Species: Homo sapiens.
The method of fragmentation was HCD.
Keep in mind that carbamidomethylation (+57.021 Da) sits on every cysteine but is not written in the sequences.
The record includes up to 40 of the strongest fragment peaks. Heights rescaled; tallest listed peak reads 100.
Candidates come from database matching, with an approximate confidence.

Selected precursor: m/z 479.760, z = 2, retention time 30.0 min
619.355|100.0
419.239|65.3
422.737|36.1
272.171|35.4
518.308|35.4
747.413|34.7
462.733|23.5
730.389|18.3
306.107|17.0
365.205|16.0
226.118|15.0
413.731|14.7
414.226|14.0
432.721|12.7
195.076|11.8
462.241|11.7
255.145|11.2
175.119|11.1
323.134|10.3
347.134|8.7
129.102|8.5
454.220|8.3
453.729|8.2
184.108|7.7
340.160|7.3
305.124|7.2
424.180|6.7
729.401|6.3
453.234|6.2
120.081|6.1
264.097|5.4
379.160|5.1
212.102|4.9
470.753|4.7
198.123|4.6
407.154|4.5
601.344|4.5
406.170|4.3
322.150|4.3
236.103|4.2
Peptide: NPQTVFPR (confidence 0.99)
Mods: none
Intensity explained: 78%
Bonds covered: 7 of 7
Protein: StAR-related lipid transfer protein 7, mitochondrial (STARD7, Q9NQZ5)
Observed mass: 957.505 Da
Order not shown by the fragments: none
Fragment assignments:
120.081: immonium F
175.119: y1
184.108: a2
195.076: b2-17
198.123: int(PQ-28)
212.102: b2
226.118: int(PQ)
255.145: y2-17
272.171: y2
322.150: b3-18
323.134: b3-17
340.160: b3
365.205: y6-18^2
413.731: y7-18^2
414.226: y7-17^2
419.239: y3
422.737: y7^2
424.180: b4-17
470.753: p-18^2
518.308: y4
601.344: y5-18
619.355: y5
729.401: y6-18
730.389: y6-17
747.413: y6